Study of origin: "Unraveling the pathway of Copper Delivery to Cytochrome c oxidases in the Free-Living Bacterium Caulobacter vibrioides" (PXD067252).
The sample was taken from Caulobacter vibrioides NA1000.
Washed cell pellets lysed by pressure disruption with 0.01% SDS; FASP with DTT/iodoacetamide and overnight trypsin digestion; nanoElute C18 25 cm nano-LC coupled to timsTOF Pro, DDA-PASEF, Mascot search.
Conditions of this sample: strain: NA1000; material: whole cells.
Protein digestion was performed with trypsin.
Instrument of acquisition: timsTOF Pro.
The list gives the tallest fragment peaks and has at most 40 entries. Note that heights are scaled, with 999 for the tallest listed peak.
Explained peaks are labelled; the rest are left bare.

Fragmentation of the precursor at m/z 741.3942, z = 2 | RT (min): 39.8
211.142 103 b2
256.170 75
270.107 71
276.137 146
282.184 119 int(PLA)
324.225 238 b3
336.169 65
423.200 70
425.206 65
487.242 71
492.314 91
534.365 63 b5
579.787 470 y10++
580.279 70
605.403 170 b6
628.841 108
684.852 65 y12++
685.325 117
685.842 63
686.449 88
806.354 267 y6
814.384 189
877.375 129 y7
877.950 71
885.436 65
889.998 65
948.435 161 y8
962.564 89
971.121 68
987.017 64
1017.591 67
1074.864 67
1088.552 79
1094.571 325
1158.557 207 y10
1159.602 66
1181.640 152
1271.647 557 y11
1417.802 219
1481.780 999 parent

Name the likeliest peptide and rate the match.
LPLPLAAGYTYM[+15.9949]R
Est. probability: 99%
Alternative assignments: none close

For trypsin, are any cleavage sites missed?
Zero.

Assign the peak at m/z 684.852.
The signal at m/z 684.852 corresponds to y12++, namely the last 12 residues (PLPLAAGYTYMR), charge 2+.

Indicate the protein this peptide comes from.
GT1-family glycosyltransferase (CCNA_03455, A0A0H3CEZ7), residues 115 to 127.

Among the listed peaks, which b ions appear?
b2, b3, b5 and b6.